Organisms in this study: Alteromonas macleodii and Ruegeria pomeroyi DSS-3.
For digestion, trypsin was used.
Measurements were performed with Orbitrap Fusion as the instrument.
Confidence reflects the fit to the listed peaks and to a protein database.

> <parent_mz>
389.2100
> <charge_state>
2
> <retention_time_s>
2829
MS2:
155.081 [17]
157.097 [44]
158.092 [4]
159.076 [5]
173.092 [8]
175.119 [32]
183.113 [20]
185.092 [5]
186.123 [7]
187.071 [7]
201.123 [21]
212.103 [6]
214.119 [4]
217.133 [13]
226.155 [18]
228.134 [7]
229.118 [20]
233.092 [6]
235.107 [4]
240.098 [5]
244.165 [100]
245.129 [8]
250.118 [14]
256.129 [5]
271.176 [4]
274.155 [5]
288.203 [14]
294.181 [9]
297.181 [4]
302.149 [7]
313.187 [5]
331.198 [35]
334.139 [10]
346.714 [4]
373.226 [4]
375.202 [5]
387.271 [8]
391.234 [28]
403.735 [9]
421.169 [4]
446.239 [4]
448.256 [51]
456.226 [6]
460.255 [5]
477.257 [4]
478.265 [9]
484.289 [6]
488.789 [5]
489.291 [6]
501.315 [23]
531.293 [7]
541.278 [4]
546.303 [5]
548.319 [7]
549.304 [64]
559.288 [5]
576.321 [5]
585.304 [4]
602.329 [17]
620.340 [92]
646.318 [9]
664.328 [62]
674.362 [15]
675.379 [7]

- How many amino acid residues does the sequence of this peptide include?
  The peptide is 7 residues long.

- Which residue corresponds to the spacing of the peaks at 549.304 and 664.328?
  Delta = 115.024; match: aspartate (D) (residue mass 115.027).

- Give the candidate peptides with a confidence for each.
  1. IDAFSPK (confidence 99%)

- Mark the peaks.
  201.123 → a2
226.155 → y2-H2O
229.118 → b2
244.165 → y2
313.187 → y3-H2O
331.198 → y3
334.139 → internal DAF
421.169 → internal DAFS
460.255 → y4-H2O
478.265 → y4
531.293 → y5-H2O
549.304 → y5
646.318 → y6-H2O
664.328 → y6